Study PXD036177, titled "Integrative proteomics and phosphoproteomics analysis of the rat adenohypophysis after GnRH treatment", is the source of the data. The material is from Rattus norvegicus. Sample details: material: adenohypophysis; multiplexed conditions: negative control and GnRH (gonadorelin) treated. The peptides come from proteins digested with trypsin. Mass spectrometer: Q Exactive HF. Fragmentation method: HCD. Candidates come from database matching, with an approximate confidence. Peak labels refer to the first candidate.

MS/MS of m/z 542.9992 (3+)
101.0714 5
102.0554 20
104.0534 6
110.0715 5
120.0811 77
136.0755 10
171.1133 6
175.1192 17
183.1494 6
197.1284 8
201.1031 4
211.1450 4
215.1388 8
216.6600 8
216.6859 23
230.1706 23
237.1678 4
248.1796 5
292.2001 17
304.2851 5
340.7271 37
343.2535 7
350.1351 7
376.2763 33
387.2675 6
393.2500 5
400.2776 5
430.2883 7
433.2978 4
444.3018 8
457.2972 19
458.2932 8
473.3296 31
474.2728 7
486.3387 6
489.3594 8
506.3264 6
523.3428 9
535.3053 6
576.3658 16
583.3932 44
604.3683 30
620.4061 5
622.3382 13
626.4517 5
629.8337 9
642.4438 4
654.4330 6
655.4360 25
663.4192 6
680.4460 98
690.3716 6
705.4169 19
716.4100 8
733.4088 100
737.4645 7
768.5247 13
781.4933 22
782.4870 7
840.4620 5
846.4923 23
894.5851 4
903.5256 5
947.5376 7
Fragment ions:
175.12 y1
387.27 y3
486.34 y4
583.39 y5
292.20 y5^2+
680.45 y6
340.73 y6^2+
781.49 y7
894.59 y8
343.25 b1
400.28 b2
457.30 b3
604.37 b4
733.41 b5
846.49 b6
947.54 b7
663.42 y6-NH3
705.42 a5
197.13 PV internal
215.14 IT internal
393.25 PPVV internal
102.06 imm(E)
120.08 imm(F)
230.17 cleaved tag
Top hit: (tmt)-LGGFEITPPVVLR
Certainty: 99%
Next best: -
Elemental formula: C74[13C]4H128N17[15N]O19
Monoisotopic mass: 1625.9708 Da
Precursor mass error: +3.1 ppm
Intensity explained: 63%
Backbone bonds with an ion: 11 of 12
From protein: Nucleophosmin (Npm1, P13084)
Position in protein: 89-101
Organism: Rattus norvegicus
Measured neutral mass: 1625.976 Da
Termini: one end was not made by the enzyme